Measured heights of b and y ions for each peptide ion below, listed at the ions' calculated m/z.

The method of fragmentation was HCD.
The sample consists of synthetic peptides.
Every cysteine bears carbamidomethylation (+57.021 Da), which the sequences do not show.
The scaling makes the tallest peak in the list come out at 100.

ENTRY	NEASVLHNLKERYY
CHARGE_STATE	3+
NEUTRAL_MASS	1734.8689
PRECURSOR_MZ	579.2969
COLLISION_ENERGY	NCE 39
#peak_mz	height	annotation
182.081	6	y1
244.093	67	b2
315.130	18	b3
345.145	6	y2
379.695	3	y5++
402.162	2	b4
436.237	3	y6++
493.259	11	y7++
501.246	32	y3
561.788	100	y8++
618.323	49	b11++
630.288	36	y4
667.864	12	y10++
711.380	28	y11++
746.899	19	y12++
751.373	1	b7
758.383	50	y5
811.420	3	y13++
871.467	45	y6
985.510	97	y7
1122.569	51	y8
1235.653	16	y9
1334.722	1	y10
$$$$

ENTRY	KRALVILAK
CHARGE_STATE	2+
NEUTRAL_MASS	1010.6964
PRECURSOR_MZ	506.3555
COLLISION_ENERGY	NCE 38
#peak_mz	height	annotation
147.113	89	y1
218.150	49	y2
284.700	6	b5++
285.203	7	b2
331.234	15	y3
341.242	13	b6++
356.240	2	b3
444.318	2	y4
469.325	12	b4
568.393	78	b5
681.477	100	b6
794.561	47	b7
865.598	22	b8
883.609	9	y8
$$$$

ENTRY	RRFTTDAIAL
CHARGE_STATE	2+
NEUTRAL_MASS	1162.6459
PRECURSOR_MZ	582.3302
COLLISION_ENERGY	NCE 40
#peak_mz	height	annotation
132.102	7	y1
203.139	6	y2
331.690	1	b5++
389.204	100	b6++
424.722	24	b7++
481.264	9	b8++
516.783	3	b9++
777.400	3	b6
848.437	5	b7
$$$$

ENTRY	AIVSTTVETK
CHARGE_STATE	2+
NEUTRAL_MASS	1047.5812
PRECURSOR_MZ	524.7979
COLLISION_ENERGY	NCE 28
#peak_mz	height	annotation
147.113	8	y1
185.128	88	b2
248.160	7	y2
284.197	15	b3
371.229	4	b4
377.203	6	y3
432.737	8	y8++
476.271	5	y4
489.279	1	y9++
577.319	10	y5
678.367	19	y6
765.399	73	y7
864.467	100	y8
$$$$

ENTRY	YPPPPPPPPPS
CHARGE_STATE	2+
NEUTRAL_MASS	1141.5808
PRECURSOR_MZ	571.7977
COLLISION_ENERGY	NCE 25
#peak_mz	height	annotation
106.050	5	y1
203.103	16	y2
261.123	26	b2
300.155	100	y3
358.176	5	b3
397.208	40	y4
455.229	7	b4
494.261	19	y5
552.282	28	b5
591.314	12	y6
649.334	60	b6
688.366	23	y7
746.387	23	b7
785.419	5	y8
843.440	28	b8
882.472	12	y9
940.493	2	b9
$$$$

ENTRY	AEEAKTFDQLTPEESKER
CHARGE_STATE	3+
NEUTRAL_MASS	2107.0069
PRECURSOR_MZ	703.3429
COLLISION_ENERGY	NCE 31
#peak_mz	height	annotation
175.119	5	y1
201.087	18	b2
304.162	1	y2
330.130	6	b3
401.167	3	b4
432.257	1	y3
437.717	49	y7++
446.706	1	b8++
488.241	13	y8++
510.735	8	b9++
519.289	7	y4
529.262	2	b5
544.783	3	y9++
567.277	2	b10++
617.801	11	b11++
630.309	3	b6
648.331	9	y5
739.860	1	y12++
777.378	10	b7
790.384	4	y13++
854.431	3	y14++
874.427	100	y7
889.950	3	y15++
892.405	7	b8
954.471	4	y16++
975.474	18	y8
1020.463	21	b9
1088.558	4	y9
1133.547	4	b10
1234.595	3	b11
$$$$